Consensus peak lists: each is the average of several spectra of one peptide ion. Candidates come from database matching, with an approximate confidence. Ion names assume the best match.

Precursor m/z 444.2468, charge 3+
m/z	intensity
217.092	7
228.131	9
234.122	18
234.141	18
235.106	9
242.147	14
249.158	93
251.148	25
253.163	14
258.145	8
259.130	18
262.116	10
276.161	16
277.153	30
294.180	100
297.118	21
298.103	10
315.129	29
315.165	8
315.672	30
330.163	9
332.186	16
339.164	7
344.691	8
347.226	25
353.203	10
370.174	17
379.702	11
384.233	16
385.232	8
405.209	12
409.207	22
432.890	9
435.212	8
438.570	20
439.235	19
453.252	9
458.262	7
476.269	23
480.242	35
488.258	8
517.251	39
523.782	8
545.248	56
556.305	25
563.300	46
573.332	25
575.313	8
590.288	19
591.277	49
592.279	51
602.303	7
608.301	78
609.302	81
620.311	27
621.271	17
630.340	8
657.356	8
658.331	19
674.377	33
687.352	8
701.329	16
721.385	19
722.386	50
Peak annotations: 332.19 y(3) +NAK; 573.33 y(5) +QL; 674.38 y(6) +T; 384.23 b(3) +IRN; 657.36 b(5) +C[+57.0215]L; 379.70 b(6)^2 +T; 315.17 y(3)-NH3; 556.31 y(5)-NH3; 385.23 y(7)-H2O^2; 253.16 b(2)-NH3; 435.21 b(7)-NH3^2; 438.57 prec-NH3^3
Peptide matches: {"IRNC[+57.0215]LTQLNAK": "99%"}
Modified residues: carbamidomethylation on C4
Chemical formula: C55H99N19O17S
Calculated mass: 1329.7187 Da
Backbone bonds with an ion: 4 of 10
Taxon: Zea mays
Order not shown by the fragments: I1-N3, C4-L5, Q7-L8, N9-K11

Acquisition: Organism: Zea mays. The data were collected using CID fragmentation.